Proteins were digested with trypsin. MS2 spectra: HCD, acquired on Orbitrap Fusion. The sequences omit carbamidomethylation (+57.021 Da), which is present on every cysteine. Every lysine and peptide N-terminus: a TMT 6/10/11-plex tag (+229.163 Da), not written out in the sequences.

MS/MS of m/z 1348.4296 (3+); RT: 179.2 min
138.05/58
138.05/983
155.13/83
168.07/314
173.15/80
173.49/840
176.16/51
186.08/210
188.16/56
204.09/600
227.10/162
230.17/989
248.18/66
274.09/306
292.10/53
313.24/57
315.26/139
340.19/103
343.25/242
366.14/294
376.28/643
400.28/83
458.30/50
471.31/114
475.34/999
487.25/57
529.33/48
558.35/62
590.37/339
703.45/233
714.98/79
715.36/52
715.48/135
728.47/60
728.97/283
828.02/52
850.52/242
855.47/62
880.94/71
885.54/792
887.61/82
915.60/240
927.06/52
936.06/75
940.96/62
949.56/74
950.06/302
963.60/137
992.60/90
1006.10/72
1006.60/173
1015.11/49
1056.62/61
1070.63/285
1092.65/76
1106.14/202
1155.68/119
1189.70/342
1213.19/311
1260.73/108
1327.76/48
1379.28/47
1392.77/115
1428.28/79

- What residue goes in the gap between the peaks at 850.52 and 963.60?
  Gap: 113.08 | Match: leucine or isoleucine (L/I) | Residue mass: 113.08

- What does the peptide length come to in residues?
  29 residues.

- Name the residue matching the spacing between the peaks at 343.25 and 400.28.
  The observed gap, 57.03, agrees with the residue mass of glycine (G), 57.02.

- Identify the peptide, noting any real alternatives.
  LGASKPSKPTDEIQAVDTQEAPEIFLDVK, 99%

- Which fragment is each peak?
  - PE internal, 227.10
- whole tag, 230.17
- a1, 315.26
- PEI internal, 340.19
- b1, 343.25
- y1, 376.28
- b2, 400.28
- b5²⁺, 458.30
- b3, 471.31
- y2, 475.34
- PEIF internal, 487.25
- b4, 558.35
- y3, 590.37
- y4, 703.45
- PEIFLD internal, 715.36
- b8²⁺, 728.97
- b10²⁺, 828.02
- y5, 850.52
- PSKPTD internal, 855.47
- b11²⁺, 885.54
- a5, 887.61
- b5, 915.60
- b12²⁺, 950.06
- y6, 963.60
- b13²⁺, 1006.60
- b14²⁺, 1070.63
- y7, 1092.65
- b15²⁺, 1106.14
- b16²⁺, 1155.68
- y8, 1189.70
- b17²⁺, 1213.19
- y9, 1260.73
- b19²⁺, 1327.76

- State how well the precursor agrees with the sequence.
  Since the calculated m/z is 1348.4289, the error works out to +0.5 ppm.

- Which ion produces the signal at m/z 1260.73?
  m/z 1260.73 = y9; the last 9 residues (APEIFLDVK), charge 1+.